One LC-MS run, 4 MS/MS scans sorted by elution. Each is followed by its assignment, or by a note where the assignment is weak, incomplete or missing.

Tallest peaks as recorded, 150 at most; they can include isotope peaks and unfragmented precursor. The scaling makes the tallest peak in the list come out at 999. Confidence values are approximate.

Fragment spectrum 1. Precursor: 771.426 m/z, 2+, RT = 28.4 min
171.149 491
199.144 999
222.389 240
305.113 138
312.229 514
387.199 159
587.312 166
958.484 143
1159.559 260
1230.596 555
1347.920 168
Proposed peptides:
  VVLASNGSQVTVS(fo)PR (prob. 35%)
Matched peaks: a2 171.149 | b2 199.144 | b3 312.229 | y3 387.199 | y5 587.312 | y9 958.484 | y11 1159.559 | y12 1230.596

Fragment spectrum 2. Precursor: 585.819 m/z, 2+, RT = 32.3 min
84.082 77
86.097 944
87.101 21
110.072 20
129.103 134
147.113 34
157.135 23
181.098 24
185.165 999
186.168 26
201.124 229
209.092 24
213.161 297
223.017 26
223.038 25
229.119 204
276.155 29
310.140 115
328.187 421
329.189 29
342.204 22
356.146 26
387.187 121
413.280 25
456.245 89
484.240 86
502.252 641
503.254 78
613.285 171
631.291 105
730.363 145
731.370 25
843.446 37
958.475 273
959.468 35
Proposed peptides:
  LVDIVEPT(fo)EK (prob. 90%)
Matched peaks: imm. K-NH3 84.082 | imm. L/I 86.097 | imm. L/I iso1 87.101 | y1-H2O 129.103 | y1 147.113 | a2 185.165 | a2 iso1 186.168 | internal-DI-CO 201.124 | b2 213.161 | internal-DI 229.119 | y2 276.155 | b3 328.187 | b3 iso1 329.189 | internal-IVE 342.204 | internal-EPT(fo) 356.146 | y3-H2O 387.187 | y4-H2O 484.240 | y4 502.252 | y4 iso1 503.254 | y5-H2O 613.285 | y5 631.291 | y6 730.363 | y6 iso1 731.370 | y7 843.446 | y8 958.475

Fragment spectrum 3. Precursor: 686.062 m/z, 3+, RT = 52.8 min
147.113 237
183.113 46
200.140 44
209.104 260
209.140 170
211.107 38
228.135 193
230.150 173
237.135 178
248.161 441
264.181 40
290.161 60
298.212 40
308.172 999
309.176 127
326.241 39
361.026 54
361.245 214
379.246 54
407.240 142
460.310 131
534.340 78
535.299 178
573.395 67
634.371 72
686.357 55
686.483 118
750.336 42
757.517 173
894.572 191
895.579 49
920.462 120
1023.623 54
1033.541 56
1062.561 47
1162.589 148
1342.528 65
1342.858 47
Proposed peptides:
  VAHVQVGNN(deam)LEHALLVLTK (prob. 50%)
  VAHVQVGN(deam)NLEHALLVLTK (prob. 45%)
Matched peaks, assuming the first: y1 147.113 | internal-VQ-CO 200.140 | internal-AH 209.104 | internal-HV-CO 209.140 | internal-VQ 228.135 | y2-H2O 230.150 | internal-HV 237.135 | y2 248.161 | b3-H2O 290.161 | internal-ALL 298.212 | b3 308.172 | b3 iso1 309.176 | y3 361.245 | a4 379.246 | b4 407.240 | y4 460.310 | b5 535.299 | y5 573.395 | b6 634.371 | y7 757.517 | y8 894.572 | y8 iso1 895.579 | b9 920.462 | y9 1023.623 | b10 1033.541 | b11 1162.589

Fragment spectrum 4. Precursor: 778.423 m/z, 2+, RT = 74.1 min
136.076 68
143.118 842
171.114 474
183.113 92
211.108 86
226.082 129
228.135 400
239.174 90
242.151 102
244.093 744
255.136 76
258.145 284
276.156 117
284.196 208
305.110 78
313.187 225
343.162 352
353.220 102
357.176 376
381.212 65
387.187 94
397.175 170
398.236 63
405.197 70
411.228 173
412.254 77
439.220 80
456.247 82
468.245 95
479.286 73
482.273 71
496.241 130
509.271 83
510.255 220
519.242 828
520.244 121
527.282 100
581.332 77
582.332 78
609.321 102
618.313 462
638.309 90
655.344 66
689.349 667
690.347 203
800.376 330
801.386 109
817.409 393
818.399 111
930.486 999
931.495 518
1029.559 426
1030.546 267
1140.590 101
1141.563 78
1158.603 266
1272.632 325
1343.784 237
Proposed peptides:
  GLLNEVLQAVNET(fo)K (prob. 90%)
Matched peaks: a2 143.118 | b2 171.114 | internal-NE-H2O 226.082 | internal-LN 228.135 | internal-LQ 242.151 | internal-NE 244.093 | y2-H2O 258.145 | y2 276.156 | b3 284.196 | internal-LQA 313.187 | internal-NEV 343.162 | internal-LNE 357.176 | b4-NH3 381.212 | y3-H2O 387.187 | b4 398.236 | y3 405.197 | internal-VLQA 412.254 | internal-LNEV 456.247 | b5-H2O 509.271 | b5-NH3 510.255 | y4 519.242 | y4 iso1 520.244 | b5 527.282 | b6-NH3 609.321 | y5 618.313 | y6 689.349 | y6 iso1 690.347 | y7-NH3 800.376 | y7-NH3 iso1 801.386 | y7 817.409 | y8 930.486 | y8 iso1 931.495 | y9 1029.559 | y10-H2O 1140.590 | y10-NH3 1141.563 | y10 1158.603 | y11 1272.632

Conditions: enzyme=trypsin. Fragmented using HCD.